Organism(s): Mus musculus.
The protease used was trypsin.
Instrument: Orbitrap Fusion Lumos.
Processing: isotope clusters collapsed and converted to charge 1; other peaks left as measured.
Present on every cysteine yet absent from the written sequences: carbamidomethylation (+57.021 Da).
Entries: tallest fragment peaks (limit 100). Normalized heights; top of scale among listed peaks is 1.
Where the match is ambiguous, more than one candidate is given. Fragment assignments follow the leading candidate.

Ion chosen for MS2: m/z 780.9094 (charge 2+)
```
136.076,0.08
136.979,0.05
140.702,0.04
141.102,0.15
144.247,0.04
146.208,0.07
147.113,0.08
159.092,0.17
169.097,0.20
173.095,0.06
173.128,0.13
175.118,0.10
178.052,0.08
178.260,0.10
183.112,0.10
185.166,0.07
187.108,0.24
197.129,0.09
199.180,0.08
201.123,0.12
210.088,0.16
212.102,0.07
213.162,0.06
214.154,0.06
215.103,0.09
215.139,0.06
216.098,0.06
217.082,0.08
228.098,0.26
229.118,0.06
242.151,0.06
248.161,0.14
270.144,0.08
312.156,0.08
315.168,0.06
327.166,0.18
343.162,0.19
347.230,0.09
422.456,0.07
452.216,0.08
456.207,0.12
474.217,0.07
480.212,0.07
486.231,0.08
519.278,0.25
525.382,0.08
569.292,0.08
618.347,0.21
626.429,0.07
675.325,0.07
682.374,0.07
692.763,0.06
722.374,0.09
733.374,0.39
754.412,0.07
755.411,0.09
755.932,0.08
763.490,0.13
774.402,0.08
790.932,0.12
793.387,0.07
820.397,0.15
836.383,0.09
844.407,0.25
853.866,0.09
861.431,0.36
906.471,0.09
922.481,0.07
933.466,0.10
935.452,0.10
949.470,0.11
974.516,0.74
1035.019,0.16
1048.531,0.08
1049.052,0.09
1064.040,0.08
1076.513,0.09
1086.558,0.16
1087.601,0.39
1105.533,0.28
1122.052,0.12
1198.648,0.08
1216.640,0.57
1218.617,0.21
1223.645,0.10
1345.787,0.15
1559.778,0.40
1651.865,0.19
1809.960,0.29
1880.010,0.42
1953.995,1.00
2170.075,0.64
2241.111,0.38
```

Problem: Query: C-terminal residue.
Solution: Lysine, i.e. K.

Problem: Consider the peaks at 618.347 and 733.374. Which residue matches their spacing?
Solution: Observed difference: 115.027. Matching residue: aspartate (D). Residue mass: 115.027.

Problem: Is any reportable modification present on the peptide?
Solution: None to report.

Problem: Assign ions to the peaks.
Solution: {"y1": 147.113, "b3-H2O": 228.098, "y2": 248.161, "b4-H2O": 327.166, "internal QDV": 343.162, "y3": 347.230, "b5-H2O": 456.207, "b5": 474.217, "y5": 519.278, "b6-H2O": 569.292, "y6": 618.347, "b7-H2O": 682.374, "y7": 733.374, "y8-NH3": 844.407, "y8": 861.431, "y9": 974.516, "y10": 1087.601, "y11": 1216.640}

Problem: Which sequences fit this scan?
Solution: GSTVELLQDVGDVTK
Conf.: almost certain, 99%

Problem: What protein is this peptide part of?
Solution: Tripartite motif-containing protein 6 (Trim6, Q8BGE7), residues 243 to 257.

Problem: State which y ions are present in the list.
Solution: y1, y2, y3, y5, y6, y7, y8, y9, y10 and y11.